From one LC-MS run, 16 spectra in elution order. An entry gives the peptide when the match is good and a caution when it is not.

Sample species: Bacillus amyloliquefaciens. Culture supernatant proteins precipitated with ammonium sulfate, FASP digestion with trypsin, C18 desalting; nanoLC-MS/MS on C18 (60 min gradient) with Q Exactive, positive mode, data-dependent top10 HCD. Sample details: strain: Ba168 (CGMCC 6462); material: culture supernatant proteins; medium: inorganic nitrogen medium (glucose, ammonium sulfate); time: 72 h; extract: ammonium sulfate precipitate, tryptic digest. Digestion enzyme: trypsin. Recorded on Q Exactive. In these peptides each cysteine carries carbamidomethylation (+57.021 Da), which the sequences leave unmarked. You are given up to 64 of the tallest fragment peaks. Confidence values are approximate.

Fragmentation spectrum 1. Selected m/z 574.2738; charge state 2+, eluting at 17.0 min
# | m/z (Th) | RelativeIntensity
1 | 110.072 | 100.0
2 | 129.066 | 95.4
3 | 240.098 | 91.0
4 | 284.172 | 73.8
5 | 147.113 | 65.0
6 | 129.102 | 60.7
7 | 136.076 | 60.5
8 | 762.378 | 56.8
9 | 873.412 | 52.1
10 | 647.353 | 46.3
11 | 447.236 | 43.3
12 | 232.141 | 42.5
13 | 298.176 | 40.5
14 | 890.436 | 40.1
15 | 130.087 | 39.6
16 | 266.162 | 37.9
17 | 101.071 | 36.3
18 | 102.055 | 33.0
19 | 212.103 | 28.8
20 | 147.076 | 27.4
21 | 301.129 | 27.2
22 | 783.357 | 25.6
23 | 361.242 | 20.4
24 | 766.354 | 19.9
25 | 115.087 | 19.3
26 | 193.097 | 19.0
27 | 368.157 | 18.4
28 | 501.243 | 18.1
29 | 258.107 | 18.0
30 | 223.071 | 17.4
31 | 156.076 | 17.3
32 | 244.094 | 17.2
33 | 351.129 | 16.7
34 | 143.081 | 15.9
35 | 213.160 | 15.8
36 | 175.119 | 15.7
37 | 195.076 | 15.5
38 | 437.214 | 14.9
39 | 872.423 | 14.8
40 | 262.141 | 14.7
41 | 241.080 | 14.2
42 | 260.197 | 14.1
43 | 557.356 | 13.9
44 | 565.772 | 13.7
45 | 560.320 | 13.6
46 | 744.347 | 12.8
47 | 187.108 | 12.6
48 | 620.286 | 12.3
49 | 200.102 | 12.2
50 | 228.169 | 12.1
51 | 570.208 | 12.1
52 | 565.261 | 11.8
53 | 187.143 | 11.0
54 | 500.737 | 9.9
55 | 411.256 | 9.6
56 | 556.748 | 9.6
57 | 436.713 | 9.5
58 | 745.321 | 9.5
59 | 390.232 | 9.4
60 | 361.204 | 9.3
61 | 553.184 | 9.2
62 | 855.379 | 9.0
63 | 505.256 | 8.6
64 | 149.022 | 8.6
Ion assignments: 147.11: y1+, 284.17: y2+, 447.24: y3+, 560.32: y4+, 647.35: y5+, 762.38: y6+, 890.44: y7+, 258.11: b2+, 129.10: y1-H2O+, 130.09: y1-NH3+, 266.16: y2-H2O+, 872.42: y7-H2O+, 873.41: y7-NH3+, 436.71: y7-H2O++, 437.21: y7-NH3++, 501.24: y8-NH3++, 240.10: b2-H2O+, 241.08: b2-NH3+, 368.16: b3-H2O+, 102.06: a1+, 244.09: int QD, 301.13: int YH, 101.07: immonium Q, 110.07: immonium H, 136.08: immonium Y
Suggested sequence: EQQDSLYHK
Certainty: 99%
Runners-up: none
Chemical formula: C49H74N14O18 | Calculated mass: 1146.5306 Da | Organism: Bacillus amyloliquefaciens | Neutral mass: 1146.533 Da

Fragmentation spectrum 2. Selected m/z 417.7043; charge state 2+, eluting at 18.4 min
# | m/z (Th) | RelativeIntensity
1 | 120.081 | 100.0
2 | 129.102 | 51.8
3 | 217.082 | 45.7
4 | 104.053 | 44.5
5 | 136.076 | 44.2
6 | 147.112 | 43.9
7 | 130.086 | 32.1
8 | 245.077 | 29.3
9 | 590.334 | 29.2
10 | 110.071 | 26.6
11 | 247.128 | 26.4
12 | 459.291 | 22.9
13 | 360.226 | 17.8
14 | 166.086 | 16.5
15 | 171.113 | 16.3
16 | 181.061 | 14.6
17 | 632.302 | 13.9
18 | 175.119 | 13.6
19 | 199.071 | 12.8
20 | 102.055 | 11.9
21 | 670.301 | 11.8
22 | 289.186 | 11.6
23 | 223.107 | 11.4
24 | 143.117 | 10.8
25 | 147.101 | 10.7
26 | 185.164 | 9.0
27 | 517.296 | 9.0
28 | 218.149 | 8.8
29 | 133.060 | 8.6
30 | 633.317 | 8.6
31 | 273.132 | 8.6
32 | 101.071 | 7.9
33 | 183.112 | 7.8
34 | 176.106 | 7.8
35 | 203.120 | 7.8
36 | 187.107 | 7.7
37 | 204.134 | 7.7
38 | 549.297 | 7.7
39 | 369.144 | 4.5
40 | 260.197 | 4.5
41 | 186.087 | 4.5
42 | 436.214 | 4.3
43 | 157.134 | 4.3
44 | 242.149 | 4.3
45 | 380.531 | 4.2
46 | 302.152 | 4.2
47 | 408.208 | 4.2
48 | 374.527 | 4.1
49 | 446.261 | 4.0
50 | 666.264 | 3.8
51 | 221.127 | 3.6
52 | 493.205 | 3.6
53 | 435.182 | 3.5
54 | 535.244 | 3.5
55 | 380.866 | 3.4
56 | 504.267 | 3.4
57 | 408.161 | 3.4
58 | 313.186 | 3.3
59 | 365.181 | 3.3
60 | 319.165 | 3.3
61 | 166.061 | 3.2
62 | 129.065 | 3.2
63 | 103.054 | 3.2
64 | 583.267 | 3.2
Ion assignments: 147.11: y1+, 218.15: y2+, 289.19: y3+, 360.23: y4+, 459.29: y5+, 590.33: y6+, 245.08: b2+, 129.10: y1-H2O+, 130.09: y1-NH3+, 217.08: a2+, 242.15: int VAA, 302.15: int MVA, 313.19: int VAAA, 102.06: immonium E, 104.05: immonium M
Suggested sequence: DEMVAAAK
Certainty: 95%
Runners-up: none
Chemical formula: C34H59N9O13S | Calculated mass: 833.3953 Da | Neutral mass: 833.394 Da

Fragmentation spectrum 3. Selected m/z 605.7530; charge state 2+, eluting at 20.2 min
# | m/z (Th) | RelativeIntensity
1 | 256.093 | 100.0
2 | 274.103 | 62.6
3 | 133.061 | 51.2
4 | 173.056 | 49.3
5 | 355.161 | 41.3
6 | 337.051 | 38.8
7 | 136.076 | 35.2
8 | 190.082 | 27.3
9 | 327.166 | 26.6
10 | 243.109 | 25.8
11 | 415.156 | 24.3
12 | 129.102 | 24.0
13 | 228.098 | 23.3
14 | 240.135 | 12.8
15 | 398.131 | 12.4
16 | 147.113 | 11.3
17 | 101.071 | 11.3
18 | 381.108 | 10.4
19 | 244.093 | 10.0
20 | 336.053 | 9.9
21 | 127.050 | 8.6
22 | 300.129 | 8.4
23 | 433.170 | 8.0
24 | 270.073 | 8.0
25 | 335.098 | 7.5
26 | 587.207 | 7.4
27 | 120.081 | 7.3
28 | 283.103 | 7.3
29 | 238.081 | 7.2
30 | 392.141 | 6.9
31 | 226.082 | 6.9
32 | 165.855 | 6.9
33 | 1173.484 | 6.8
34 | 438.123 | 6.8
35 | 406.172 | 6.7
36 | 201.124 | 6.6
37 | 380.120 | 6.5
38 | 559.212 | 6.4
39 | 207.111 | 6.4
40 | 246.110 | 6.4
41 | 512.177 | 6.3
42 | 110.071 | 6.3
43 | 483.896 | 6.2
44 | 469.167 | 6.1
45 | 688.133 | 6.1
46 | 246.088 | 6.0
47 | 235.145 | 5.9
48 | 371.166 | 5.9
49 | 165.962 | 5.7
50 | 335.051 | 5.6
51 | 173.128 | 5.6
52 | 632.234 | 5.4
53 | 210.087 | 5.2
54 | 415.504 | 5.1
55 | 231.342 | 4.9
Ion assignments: nothing assigned
Suggested sequence: no peptide assigned
Neutral mass: 1209.491 Da

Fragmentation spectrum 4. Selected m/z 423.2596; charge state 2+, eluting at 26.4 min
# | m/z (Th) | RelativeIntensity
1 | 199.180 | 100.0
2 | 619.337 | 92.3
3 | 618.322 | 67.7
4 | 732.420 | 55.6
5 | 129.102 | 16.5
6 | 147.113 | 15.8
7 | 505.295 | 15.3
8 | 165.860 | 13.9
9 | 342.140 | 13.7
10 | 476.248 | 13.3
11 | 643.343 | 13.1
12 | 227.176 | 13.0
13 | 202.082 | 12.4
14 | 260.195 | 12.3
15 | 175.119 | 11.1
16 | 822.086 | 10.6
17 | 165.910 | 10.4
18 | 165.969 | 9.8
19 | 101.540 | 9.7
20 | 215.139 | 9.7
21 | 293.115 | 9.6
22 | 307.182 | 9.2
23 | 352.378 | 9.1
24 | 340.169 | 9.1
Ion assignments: 147.11: y1+, 260.20: y2+, 505.30: y5+, 619.34: y6+, 732.42: y7+, 227.18: b2+, 129.10: y1-H2O+, 199.18: a2+, 202.08: int NS, 215.14: int TL
Suggested sequence: ILNSGTLK
Certainty: 90%
Runners-up: none
Chemical formula: C37H68N10O12 | Calculated mass: 844.5018 Da | Neutral mass: 844.505 Da

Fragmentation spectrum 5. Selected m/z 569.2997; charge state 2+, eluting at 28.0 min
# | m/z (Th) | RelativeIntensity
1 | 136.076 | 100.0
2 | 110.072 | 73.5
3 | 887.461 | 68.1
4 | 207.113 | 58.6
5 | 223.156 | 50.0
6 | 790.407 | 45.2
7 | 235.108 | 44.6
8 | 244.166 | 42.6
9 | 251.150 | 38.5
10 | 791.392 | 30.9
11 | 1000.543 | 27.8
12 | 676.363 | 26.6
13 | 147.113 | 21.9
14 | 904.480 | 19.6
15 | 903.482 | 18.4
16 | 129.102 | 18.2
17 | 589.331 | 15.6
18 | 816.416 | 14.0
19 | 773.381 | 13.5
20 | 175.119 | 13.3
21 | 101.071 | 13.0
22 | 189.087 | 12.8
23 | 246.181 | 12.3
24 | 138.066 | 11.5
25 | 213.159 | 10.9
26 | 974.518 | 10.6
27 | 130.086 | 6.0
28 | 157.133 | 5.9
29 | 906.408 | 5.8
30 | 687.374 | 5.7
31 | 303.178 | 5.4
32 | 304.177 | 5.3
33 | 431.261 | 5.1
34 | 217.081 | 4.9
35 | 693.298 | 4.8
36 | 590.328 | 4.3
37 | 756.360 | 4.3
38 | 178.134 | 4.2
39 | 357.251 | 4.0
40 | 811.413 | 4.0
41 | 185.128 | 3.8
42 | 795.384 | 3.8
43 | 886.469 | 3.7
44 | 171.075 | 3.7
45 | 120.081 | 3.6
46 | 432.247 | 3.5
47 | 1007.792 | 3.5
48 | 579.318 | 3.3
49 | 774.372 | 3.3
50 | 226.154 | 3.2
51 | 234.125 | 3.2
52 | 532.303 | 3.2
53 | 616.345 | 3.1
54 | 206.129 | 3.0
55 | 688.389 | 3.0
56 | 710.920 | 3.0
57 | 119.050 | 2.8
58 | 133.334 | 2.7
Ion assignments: 175.12: y1+, 303.18: y3+, 616.35: y6+, 687.37: y7+, 816.42: y8+, 887.46: y9+, 1000.54: y10+, 251.15: b2+, 304.18: b3-H2O+, 688.39: b7-H2O+, 223.16: a2+, 110.07: immonium H
Suggested sequence: HLAEAIAEGAR
Certainty: 90%
Runners-up: none
Chemical formula: C48H80N16O16 | Calculated mass: 1136.5938 Da | Organism: Bacillus amyloliquefaciens | Neutral mass: 1136.585 Da

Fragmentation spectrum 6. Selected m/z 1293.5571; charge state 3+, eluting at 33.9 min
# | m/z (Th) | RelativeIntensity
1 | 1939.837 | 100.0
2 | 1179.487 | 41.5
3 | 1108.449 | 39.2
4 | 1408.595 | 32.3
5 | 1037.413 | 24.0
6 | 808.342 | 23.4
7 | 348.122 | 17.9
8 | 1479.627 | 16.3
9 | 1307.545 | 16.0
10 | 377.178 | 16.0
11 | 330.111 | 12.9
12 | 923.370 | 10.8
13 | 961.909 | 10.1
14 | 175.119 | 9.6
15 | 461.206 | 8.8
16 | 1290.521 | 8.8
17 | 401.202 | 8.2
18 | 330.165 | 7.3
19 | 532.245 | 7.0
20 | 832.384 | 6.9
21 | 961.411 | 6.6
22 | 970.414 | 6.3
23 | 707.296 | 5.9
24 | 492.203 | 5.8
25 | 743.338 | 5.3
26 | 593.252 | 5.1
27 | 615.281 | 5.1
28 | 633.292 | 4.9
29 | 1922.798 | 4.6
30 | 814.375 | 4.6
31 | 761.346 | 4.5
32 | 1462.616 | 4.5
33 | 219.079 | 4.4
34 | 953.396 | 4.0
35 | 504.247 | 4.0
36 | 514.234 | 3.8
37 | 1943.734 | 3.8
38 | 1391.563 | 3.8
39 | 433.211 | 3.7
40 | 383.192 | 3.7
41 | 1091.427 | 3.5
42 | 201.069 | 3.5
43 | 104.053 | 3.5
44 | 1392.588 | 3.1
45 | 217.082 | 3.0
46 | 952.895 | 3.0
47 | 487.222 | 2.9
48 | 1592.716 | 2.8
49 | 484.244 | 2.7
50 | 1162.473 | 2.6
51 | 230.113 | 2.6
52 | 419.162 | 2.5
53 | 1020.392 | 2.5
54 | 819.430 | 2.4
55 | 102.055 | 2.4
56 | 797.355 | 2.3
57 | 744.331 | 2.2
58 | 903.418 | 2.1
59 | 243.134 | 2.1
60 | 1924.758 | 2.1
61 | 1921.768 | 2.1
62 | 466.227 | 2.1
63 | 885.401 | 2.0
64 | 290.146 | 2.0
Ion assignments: nothing assigned
Suggested sequence: none found
Neutral mass: 3877.649 Da

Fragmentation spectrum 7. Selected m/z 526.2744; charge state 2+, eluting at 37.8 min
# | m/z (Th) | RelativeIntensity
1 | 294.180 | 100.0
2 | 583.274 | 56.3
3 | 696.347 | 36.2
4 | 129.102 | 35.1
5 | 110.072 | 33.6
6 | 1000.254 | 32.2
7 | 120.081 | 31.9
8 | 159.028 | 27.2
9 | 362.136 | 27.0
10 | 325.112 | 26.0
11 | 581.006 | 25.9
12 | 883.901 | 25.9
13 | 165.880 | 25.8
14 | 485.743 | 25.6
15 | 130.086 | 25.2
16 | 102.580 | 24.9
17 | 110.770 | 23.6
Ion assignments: 294.18: y2+, 583.27: y5+, 696.35: y6+, 129.10: y1-H2O+, 130.09: y1-NH3+, 120.08: immonium F
Suggested sequence: INQLSSDFK
Certainty: 90%
Runners-up: none
Chemical formula: C46H74N12O16 | Calculated mass: 1050.5346 Da | Neutral mass: 1050.534 Da

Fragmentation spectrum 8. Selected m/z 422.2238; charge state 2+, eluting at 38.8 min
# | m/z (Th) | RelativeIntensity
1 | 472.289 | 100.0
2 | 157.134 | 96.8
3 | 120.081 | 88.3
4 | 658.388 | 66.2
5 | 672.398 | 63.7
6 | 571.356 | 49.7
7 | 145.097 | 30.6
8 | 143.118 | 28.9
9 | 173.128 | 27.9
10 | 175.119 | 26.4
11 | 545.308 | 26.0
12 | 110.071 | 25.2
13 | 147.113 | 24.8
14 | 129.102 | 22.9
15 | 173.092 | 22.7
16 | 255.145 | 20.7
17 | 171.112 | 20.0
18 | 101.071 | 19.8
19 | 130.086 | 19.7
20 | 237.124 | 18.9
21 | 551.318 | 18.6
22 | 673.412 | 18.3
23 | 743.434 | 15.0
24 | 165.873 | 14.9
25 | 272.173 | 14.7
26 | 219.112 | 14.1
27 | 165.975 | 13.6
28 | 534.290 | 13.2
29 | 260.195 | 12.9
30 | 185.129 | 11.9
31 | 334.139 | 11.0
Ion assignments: nothing assigned
Suggested sequence: no confident match
Neutral mass: 842.433 Da

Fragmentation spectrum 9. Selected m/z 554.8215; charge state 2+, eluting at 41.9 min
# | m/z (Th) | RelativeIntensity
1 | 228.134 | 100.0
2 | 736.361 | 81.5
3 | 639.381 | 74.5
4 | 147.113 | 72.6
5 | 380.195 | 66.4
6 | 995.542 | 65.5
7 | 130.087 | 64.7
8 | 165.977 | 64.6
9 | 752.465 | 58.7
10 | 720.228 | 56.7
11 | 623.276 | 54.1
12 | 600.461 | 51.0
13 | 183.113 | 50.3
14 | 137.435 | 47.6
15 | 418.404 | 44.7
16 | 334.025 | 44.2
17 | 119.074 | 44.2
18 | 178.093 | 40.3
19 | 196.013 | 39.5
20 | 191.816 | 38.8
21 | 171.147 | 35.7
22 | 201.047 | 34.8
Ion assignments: 147.11: y1+, 639.38: y5+, 752.47: y6+, 995.54: y8+, 228.13: b2+, 736.36: b6+, 130.09: y1-NH3+, 380.20: int EIH
Suggested sequence: INEIHELIK
Certainty: 95%
Runners-up: none
Chemical formula: C50H85N13O15 | Calculated mass: 1107.6288 Da | Neutral mass: 1107.628 Da

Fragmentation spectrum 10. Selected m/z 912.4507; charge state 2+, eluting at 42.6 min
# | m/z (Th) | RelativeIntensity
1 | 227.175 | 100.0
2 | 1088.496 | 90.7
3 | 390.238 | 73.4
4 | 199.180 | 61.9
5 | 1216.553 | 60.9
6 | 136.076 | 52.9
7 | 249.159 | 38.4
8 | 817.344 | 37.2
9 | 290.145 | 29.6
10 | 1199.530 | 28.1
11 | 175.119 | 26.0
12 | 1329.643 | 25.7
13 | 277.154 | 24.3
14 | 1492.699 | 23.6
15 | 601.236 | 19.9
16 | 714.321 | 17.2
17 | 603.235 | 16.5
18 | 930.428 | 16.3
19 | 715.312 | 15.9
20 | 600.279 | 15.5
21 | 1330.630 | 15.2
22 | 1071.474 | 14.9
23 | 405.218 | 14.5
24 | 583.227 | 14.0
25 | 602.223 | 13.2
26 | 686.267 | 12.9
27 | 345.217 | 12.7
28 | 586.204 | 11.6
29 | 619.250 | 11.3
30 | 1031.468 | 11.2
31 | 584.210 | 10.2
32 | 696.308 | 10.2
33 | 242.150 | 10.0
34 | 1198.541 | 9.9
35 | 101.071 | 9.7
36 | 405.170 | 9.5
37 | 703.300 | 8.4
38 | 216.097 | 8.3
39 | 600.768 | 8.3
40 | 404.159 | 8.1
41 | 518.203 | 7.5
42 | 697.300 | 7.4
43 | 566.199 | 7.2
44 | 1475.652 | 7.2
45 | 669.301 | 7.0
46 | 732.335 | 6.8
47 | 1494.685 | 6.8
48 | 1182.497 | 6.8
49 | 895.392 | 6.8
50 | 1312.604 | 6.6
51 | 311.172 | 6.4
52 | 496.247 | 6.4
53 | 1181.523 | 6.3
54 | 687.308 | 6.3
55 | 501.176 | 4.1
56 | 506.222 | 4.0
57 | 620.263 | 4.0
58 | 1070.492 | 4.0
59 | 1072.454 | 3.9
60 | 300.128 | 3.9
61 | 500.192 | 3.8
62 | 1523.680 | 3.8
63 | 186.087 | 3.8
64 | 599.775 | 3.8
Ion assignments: nothing assigned
Suggested sequence: unassigned
Neutral mass: 1822.887 Da

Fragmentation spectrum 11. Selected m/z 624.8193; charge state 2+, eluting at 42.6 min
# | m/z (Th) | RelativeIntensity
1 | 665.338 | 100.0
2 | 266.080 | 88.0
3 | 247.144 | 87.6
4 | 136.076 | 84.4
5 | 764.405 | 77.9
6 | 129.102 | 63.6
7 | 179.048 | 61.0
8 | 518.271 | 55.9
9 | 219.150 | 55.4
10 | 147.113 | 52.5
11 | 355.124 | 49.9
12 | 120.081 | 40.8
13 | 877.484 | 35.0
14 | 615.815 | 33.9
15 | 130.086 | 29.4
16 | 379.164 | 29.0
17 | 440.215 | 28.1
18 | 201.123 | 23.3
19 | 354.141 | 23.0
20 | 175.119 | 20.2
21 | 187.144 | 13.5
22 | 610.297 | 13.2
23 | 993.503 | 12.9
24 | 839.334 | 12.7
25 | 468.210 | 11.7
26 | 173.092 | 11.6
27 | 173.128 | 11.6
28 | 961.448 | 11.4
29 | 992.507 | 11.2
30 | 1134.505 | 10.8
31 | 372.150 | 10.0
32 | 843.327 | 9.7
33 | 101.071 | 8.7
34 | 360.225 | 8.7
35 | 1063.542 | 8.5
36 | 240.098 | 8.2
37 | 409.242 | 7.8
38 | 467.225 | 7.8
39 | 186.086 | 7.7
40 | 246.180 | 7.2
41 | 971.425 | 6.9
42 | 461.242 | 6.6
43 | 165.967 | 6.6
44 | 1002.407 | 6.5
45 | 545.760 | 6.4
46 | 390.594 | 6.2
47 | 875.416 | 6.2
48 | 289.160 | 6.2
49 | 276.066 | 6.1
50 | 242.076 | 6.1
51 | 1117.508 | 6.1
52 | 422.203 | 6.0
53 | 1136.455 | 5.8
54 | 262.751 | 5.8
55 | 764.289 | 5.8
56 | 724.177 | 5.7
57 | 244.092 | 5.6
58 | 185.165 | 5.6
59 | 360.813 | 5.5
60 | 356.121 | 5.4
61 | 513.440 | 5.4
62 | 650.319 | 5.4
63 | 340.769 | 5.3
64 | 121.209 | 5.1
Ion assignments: nothing assigned
Suggested sequence: no reliable match
Neutral mass: 1247.624 Da

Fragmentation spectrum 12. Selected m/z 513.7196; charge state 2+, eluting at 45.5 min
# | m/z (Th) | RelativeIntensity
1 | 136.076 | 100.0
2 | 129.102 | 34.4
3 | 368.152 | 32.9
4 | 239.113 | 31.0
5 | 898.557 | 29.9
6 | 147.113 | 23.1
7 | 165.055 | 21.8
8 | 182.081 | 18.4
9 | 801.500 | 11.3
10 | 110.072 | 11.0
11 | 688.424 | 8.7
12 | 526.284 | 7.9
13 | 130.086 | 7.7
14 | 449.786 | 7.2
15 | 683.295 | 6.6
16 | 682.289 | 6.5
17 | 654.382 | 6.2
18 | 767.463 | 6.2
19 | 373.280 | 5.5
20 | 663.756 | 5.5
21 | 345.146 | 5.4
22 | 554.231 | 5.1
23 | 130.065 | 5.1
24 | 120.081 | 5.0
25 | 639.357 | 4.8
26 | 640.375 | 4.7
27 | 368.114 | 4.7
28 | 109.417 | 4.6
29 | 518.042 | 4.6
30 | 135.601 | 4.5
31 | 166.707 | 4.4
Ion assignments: nothing assigned
Suggested sequence: unassigned
Neutral mass: 1025.425 Da
Some peaks fit a peptide that may have been co-isolated: KPIVTDILK/2 at m/z 513.83, with 147.11: y1+, 373.28: y3+, 654.38: b6+, 688.42: y6+, 767.46: b7+, 898.56: y8+

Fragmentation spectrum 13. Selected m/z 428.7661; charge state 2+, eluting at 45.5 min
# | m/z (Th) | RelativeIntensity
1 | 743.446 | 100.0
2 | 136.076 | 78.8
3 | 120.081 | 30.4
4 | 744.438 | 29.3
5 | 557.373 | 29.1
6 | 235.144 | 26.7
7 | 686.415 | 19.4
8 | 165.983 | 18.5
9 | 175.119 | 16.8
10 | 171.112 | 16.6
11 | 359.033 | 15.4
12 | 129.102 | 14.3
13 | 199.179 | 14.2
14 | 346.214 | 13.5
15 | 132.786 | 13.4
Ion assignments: 175.12: y1+, 557.37: y5+, 686.42: y6+, 743.45: y7+, 171.11: b2+
Suggested sequence: LGEGVLLR
Certainty: 85%
Runners-up: something else, probability 15%
Chemical formula: C38H69N11O11 | Calculated mass: 855.5178 Da | Neutral mass: 855.518 Da

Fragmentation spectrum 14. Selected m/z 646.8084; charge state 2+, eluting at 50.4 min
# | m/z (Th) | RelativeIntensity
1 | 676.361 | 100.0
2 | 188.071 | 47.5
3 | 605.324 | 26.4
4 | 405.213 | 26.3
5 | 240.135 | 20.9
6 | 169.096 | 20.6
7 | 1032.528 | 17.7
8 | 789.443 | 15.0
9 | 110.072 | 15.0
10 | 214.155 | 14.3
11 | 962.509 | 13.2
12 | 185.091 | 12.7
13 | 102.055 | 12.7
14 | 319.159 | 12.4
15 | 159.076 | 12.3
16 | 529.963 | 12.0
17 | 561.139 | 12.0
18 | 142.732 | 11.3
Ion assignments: 319.16: y3+, 962.51: y9+, 159.08: b2+
Suggested sequence: TGGDSLSWAVGDK
Certainty: 75%
Runners-up: something else, probability 25%
Neutral mass: 1291.602 Da

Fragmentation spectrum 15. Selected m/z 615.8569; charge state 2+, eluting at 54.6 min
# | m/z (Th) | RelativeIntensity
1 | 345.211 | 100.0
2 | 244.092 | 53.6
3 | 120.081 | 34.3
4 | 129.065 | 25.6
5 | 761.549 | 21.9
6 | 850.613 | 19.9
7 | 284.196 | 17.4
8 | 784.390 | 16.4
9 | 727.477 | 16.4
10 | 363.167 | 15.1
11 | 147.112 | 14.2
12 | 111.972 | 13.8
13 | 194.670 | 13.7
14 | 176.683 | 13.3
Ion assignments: 147.11: y1+, 345.21: y3+, 129.07: b2+, 244.09: b3+, 284.20: int IVA, 120.08: immonium F
Suggested sequence: GADFIIVAVPTK
Certainty: 85%
Runners-up: something else, probability 15%
Chemical formula: C58H95N13O16 | Calculated mass: 1229.7020 Da | Organism: Bacillus amyloliquefaciens | Neutral mass: 1229.699 Da

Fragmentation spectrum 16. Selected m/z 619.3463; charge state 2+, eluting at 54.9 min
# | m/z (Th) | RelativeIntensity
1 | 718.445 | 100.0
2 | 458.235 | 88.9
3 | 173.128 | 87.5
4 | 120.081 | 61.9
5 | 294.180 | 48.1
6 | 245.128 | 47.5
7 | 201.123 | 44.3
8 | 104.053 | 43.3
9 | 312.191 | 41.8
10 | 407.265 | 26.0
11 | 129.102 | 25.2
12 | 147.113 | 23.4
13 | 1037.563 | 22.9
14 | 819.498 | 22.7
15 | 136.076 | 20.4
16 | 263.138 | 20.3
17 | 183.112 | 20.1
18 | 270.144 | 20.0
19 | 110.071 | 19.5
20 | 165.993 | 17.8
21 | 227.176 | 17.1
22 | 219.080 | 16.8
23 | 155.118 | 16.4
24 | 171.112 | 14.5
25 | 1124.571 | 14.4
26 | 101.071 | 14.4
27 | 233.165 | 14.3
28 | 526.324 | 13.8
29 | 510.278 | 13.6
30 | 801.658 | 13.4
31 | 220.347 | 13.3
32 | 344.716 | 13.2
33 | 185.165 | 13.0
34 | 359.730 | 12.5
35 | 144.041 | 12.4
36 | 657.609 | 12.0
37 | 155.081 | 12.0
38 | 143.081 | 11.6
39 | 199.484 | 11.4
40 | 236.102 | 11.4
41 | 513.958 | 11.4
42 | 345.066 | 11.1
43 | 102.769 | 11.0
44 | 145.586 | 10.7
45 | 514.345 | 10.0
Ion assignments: nothing assigned
Suggested sequence: no confident match
Neutral mass: 1236.678 Da